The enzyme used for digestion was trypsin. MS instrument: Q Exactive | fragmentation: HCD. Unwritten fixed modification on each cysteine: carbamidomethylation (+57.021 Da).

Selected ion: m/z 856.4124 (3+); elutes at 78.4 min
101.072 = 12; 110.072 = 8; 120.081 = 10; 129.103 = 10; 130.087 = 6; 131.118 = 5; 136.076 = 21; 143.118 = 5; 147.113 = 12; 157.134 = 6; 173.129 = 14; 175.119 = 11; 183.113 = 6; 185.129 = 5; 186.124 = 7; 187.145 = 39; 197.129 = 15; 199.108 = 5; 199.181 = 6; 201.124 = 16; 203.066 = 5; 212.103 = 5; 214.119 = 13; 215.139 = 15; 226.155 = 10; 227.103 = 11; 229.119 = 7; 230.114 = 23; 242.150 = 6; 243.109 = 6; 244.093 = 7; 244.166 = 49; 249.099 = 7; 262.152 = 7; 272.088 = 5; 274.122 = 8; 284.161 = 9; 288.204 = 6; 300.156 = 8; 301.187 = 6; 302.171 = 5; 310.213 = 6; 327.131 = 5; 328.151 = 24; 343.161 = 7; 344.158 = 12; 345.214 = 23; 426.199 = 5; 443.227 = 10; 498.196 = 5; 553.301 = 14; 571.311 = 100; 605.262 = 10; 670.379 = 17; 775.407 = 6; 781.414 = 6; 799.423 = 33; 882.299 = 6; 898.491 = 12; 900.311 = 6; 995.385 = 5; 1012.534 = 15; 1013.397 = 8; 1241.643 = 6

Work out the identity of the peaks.
immonium Q 101.072
y1-H2O 129.103
y1-NH3 130.087
y1 147.113
internal-TV-CO 173.129
internal-TV-H2O 183.113
internal-NV-CO 186.124
internal-TL-CO 187.145
internal-VP 197.129
internal-TP 199.108
internal-TV 201.124
b2 203.066
internal-QT-H2O 212.103
internal-NV 214.119
internal-TL 215.139
y2-H2O 226.155
internal-PE 227.103
y4-NH3++ 229.119
internal-QT 230.114
internal-QN 243.109
y2 244.166
b3-H2O 272.088
internal-TVT-H2O 284.161
internal-TVT 302.171
internal-PET 328.151
internal-NVE 343.161
internal-TQN 344.158
y3 345.214
internal-VTQN 443.227
y5-H2O 553.301
y5 571.311
y6 670.379
y7-H2O 781.414
y7 799.423
b8-H2O 882.299
y8 898.491
b8 900.311
b9-H2O 995.385
y9 1012.534
b9 1013.397
y11 1241.643

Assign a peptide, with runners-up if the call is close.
{"DSSSM(ox)M(ox)QTLLTVTQNVEVPETPK": "near certain"}

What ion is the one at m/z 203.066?
m/z 203.066 is b2: the first 2 residues (DS), charge 1+.

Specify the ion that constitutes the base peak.
The peak at m/z 571.311 comes from y5, that is, the last 5 residues (PETPK), charge 1+.